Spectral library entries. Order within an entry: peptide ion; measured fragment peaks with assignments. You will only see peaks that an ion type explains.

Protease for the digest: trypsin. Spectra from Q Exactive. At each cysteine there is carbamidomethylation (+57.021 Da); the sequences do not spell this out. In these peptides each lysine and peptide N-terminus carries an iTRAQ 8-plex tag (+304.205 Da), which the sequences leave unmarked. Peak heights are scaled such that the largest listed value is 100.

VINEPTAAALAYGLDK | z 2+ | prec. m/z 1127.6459
#1 136.0751/6 immonium Y
#2 305.2085/22 cleaved tag
#3 376.2828/18 a1+
#4 404.2765/100 b1+
#5 451.3135/51 y1+
#6 517.3610/33 b2+
#7 566.3459/16 y2+
#8 631.4092/30 b3+
#9 732.4447/8 a4+
#10 736.4471/14 y4+
#11 760.4387/40 b4+
#12 899.5042/15 y5+
#13 970.5429/6 y6+
#14 1100.6024/5 b8+
#15 1171.6432/13 b9+
#16 1494.8120/16 y12+
Assignment confidence: very strong